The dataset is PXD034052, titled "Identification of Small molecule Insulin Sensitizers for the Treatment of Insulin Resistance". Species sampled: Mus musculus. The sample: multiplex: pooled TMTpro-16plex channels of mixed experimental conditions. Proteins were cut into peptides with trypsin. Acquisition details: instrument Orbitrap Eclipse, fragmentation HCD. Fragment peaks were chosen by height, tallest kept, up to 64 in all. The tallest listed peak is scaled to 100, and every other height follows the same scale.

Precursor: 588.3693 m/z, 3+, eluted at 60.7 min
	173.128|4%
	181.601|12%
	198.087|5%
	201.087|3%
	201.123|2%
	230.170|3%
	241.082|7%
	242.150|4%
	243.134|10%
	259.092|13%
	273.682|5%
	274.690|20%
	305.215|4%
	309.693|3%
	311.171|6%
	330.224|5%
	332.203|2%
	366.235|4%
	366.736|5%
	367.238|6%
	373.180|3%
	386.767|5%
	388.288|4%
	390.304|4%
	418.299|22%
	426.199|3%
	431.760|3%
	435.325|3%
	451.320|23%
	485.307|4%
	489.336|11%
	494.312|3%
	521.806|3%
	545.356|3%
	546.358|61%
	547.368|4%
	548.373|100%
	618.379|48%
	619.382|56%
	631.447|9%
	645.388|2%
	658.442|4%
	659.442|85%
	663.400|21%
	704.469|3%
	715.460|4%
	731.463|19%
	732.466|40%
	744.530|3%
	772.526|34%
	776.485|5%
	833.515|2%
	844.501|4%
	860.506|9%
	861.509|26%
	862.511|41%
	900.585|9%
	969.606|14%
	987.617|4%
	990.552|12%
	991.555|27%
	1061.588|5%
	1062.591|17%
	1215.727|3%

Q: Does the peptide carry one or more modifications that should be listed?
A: Yes, the peptide carries a TMTpro tag on the N-terminus and a TMTpro tag on K11.

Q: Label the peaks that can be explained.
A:
int. QL 242.150
int. LE 243.134
y2^2 274.690
tag ion 305.215
a1 390.304
b1 418.299
y1 451.320
b2 546.358
y2 548.373
a3 631.447
b3 659.442
a4 744.530
b4 772.526
b9 1215.727

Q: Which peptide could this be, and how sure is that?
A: [+304.2071]-LQLLESGAVPK[+304.2071]
Assignment confidence: high, 98%